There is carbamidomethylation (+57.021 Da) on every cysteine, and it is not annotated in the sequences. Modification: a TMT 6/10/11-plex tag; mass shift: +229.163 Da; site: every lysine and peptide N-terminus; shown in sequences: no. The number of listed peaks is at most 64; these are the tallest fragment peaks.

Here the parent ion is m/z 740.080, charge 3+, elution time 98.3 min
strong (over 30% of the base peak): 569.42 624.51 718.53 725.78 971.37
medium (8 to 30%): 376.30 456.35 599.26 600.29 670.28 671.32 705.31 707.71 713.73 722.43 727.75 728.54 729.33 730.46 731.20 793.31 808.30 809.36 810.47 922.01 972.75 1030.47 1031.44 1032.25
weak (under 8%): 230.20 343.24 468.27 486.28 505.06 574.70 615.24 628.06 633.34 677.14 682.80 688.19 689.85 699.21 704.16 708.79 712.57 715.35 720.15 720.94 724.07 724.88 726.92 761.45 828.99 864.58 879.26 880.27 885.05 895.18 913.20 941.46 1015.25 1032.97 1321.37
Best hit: AGAWCKDPLQAADK
Probability: 0.99
Modifications: only the fixed ones | Formula: C90[13C]12H163N22[15N]3O27S | Calculated monoisotopic mass: 2217.2185 Da | Matched intensity: 31% | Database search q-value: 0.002 | Taxon: Homo sapiens | Neutral mass: 2217.218 Da | Order taken from the database: A1-C5, K6-D7, P8-L9
Identified fragments: 376.30 is y1, 633.34 is y4, 761.45 is y5, 971.37 is y7, 486.28 is y7++, 722.43 is y9++, 624.51 is b7++, 729.33 is b9++, 828.99 is b11++, 864.58 is b12++, 793.31 is b10++ or y10-H2O++, 922.01 is b13++ or y12-H2O++

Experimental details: The sample is from Homo sapiens. Sample details: run type: fraction series; material: hiPSC-derived pancreatic endocrine cells and adult pancreatic islets (mixed in TMT pool); extract: basic pH reversed-phase peptide fraction. For digestion, trypsin was used. Tandem mass spectra were obtained on Orbitrap Fusion by means of CID fragmentation. Low-resolution MS/MS; allow 0.5 m/z on fragment masses.